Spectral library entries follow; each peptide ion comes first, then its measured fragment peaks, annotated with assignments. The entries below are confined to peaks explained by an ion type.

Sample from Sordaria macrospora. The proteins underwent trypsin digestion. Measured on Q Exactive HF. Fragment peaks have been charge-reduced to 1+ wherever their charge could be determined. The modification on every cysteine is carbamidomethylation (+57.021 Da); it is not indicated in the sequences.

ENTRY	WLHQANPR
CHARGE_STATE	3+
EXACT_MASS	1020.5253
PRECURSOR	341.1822
m/z	INTENSITY	Annotation
84.045	27	imm(Q-NH3)
86.097	92	imm(L/I)
87.056	13	imm(N)
101.071	20	imm(Q)
110.072	96	imm(H)
112.088	16	imm(R-NH3)
158.093	14	y1-NH3+
159.092	77	imm(W)
175.119	71	y1+
219.119	12	b3++
255.145	29	y2-NH3+
386.215	27	y3+
457.253	62	y4+
548.263	34	b4-NH3+
568.288	21	y5-NH3+
585.313	100	y5+
722.371	99	y6+
835.463	16	y7+
Match probability: 0.99

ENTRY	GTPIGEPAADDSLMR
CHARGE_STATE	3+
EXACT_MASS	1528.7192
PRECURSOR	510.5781
m/z	INTENSITY	Annotation
131.082	38	a2+
159.077	47	b2+
175.119	76	y1+
238.119	40	b3-H2O+
256.130	100	b3+
306.160	24	y2+
419.246	24	y3+
506.276	67	y4+
621.304	59	y5+
736.330	64	y6+
807.368	63	y7+
975.464	23	y9+
Match probability: 0.99

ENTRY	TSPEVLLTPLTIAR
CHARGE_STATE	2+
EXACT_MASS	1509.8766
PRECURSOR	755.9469
m/z	INTENSITY	Annotation
161.092	6	a2+
175.119	15	y1+
185.093	4	internal-SP
185.166	4	internal-VL-CO
189.087	4	b2+
199.108	22	internal-TP
201.124	6	internal-EV-CO
213.161	4	internal-VL
215.140	4	internal-LT
227.103	81	internal-PE
229.117	4	internal-EV
268.130	4	b3-H2O+
314.135	7	internal-SPE
326.172	82	internal-PEV
342.203	3	internal-EVL
397.170	5	b4-H2O+
413.203	6	internal-SPEV
415.183	11	b4+
439.257	27	internal-PEVL
486.258	5	a5+
496.241	11	b5-H2O+
514.253	9	b5+
552.341	9	internal-PEVLL
609.324	8	b6-H2O+
627.335	6	b6+
670.427	90	y6+
771.475	96	y7+
884.560	99	y8+
997.643	100	y9+
1096.715	41	y10+
1225.757	12	y11+
1304.793	15	y12-H2O+
1322.813	15	y12+
Match probability: 0.99

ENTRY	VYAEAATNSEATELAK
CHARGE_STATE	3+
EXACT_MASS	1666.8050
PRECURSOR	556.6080
m/z	INTENSITY	Annotation
129.103	39	y1-H2O+
130.087	15	y1-NH3+
136.076	100	imm(Y)
147.113	29	y1+
201.123	16	y2-NH3+
218.150	30	y2+
235.145	81	a2+
263.140	38	b2+
272.125	34	internal-AEA
331.234	24	y3+
343.162	9	internal-AEAA
364.149	12	internal-YAE
460.278	12	y4+
534.256	13	b5+
561.330	30	y5+
605.296	10	b6+
632.363	88	y6+
761.413	26	y7+
848.439	41	y8+
962.488	9	y9+
Match probability: 0.99